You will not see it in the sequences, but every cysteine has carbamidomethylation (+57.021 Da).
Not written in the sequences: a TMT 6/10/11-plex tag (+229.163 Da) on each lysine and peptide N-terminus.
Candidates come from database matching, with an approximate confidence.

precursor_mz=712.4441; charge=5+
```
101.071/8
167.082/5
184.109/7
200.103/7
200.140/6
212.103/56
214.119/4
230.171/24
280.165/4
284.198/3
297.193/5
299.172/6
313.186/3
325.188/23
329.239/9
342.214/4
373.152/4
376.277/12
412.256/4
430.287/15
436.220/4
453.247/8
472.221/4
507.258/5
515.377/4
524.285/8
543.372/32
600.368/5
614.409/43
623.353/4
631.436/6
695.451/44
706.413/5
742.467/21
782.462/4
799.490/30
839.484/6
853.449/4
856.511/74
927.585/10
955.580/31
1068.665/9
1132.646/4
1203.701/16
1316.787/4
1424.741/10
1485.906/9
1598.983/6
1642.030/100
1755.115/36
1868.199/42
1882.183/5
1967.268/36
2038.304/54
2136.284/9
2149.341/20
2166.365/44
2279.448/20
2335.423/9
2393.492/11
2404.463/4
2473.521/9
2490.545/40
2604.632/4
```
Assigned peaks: 101.071 [imm(Q)]; 184.109 [int(PN-CO)]; 200.103 [int(AQ)]; 212.103 [int(PN)]; 214.119 [int(GGV)]; 230.171 [tag ion]; 284.198 [int(AVL)]; 299.172 [int(QAV)]; 313.186 [int(IAQ)]; 325.188 [int(LPN)]; 329.239 [b1]; 376.277 [y1]; 412.256 [int(IQAV)]; 430.287 [b2]; 453.247 [int(PNIQ)]; 515.377 [a3]; 524.285 [int(PNIQA)]; 543.372 [b3]; 600.368 [y3]; 614.409 [b4]; 623.353 [int(PNIQAV)]; 742.467 [b5]; 782.462 [b6-NH3]; 799.490 [b6]; 839.484 [b7-NH3]; 856.511 [b7]; 927.585 [a8]; 955.580 [b8]; 1068.665 [b9]; 1642.030 [y8]; 1755.115 [y9]; 1868.199 [y10]; 1967.268 [y11]; 2038.304 [y12]; 2149.341 [y13-NH3]; 2166.365 [y13]; 2279.448 [y14]; 2393.492 [y15]; 2473.521 [y16-NH3]; 2490.545 [y16]
Best hit: VTIAQGGVLPNIQAVLLPKKTESHK
Match confidence: 0.99
Calculated monoisotopic mass: 3557.1844 Da | Error: -0.1 ppm | Share of listed intensity explained: 83% | Backbone bonds with an ion: 19 of 24 | Neutral mass: 3557.184 Da

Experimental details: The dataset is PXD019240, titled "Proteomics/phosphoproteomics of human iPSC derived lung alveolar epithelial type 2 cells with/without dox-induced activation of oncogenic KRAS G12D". The specimen is from Homo sapiens. Experimental condition: strain: iPSC line with NKX2-1 GFP and SFTPC tdTomato reporters; material: iPSC-derived alveolar epithelial type 2 cells; genotype: doxycycline-inducible KRAS G12D in AAVS1; extract: whole proteome; tmt mix: doxycycline vs vehicle. The peptides come from proteins digested with trypsin. The experiment used Q Exactive HF-X as its mass spectrometer. Multiply charged fragments may be listed at their singly charged m/z, since the data were charge-deconvoluted.